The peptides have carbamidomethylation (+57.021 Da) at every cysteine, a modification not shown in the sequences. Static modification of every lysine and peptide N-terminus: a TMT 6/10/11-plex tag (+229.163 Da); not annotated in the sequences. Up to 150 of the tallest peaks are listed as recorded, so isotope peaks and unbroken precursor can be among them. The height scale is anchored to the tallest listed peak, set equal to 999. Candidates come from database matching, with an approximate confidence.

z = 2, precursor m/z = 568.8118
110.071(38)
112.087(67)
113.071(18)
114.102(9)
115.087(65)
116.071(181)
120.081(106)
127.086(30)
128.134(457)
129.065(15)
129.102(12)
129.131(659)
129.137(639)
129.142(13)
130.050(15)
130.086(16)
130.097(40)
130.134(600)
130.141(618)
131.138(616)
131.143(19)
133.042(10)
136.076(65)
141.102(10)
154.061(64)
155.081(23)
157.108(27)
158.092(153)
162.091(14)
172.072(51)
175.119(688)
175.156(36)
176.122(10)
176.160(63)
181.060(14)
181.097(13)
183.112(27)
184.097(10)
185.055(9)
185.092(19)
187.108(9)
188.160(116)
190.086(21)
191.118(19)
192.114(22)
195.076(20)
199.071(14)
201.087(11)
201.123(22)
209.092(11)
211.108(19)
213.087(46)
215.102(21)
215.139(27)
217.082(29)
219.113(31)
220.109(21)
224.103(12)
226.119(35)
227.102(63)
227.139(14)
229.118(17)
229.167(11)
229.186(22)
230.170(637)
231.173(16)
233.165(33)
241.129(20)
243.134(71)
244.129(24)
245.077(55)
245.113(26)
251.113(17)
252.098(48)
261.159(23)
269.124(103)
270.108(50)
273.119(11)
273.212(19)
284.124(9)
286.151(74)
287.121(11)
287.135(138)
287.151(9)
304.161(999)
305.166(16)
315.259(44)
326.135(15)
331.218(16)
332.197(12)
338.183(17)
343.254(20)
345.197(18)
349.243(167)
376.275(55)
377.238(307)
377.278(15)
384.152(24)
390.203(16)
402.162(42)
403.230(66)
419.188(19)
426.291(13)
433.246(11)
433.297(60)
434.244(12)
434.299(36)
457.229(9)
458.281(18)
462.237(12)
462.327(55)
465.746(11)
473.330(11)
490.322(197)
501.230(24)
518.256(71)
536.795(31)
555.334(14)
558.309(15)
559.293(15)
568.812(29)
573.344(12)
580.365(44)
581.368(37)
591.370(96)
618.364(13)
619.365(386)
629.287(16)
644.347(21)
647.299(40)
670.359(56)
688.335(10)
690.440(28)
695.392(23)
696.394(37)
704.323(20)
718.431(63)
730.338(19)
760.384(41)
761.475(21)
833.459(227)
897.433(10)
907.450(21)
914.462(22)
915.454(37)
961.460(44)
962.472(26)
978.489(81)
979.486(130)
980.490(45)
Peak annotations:
* 175.119 = y_1 +R
* 304.161 = y_2 +E
* 419.188 = y_3 +D
* 518.256 = y_4 +V
* 647.299 = y_5 +E
* 760.384 = y_6 +L
* 377.238 = b_1 +F
* 490.322 = b_2 +L
* 619.365 = b_3 +E
* 718.431 = b_4 +V
* 833.459 = b_5 +D
* 157.108 = y_1-H2O
* 158.092 = y_1-NH3
* 286.151 = y_2-H2O
* 287.135 = y_2-NH3
* 402.162 = y_3-NH3
* 501.230 = y_4-NH3
* 629.287 = y_5-H2O
* 349.243 = a_1
* 462.327 = a_2
* 591.370 = a_3
* 690.440 = a_4
* 568.812 = parent^2
* 187.108 = internal VD-CO
* 201.123 = internal EV-CO
* 211.108 = internal EV-H2O
* 215.102 = internal VD
* 215.139 = internal LE-CO
* 217.082 = internal DE-CO
* 229.118 = internal EV
* 243.134 = internal LE
* 245.077 = internal DE
* 457.229 = internal LEVD
* 112.087 = immonium R-NH3
* 120.081 = immonium F
* 230.170 = whole tag
* 128.134 = reporter
* 129.131 = reporter
* 129.137 = reporter
* 129.142 = reporter
* 130.134 = reporter
* 130.141 = reporter
* 131.138 = reporter
* 131.143 = reporter
* 176.122 = y_1 isotope
* 231.173 = whole tag isotope
* 287.151 = y_2-H2O isotope
* 305.166 = y_2 isotope
Proposed peptides:
1. FLEVDER	very high
Modified residues: only the fixed ones; Molecular formula: C48[13C]4H82N11[15N]O16; Share of listed intensity explained: 74%; Bonds covered: 6 of 6; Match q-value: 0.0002; Source protein: Geranylgeranyl transferase type-2 subunit alpha (RABGGTA, Q92696); Observed mass: 1135.609 Da

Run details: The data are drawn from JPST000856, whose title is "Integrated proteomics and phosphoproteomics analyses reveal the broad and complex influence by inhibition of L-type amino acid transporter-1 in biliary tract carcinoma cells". The sample comes from Homo sapiens. Recorded for this sample: strain: KKU-100; material: biliary tract cancer cells; extract: whole proteome. The peptides come from proteins digested with trypsin. Tandem mass spectra were obtained on Q Exactive.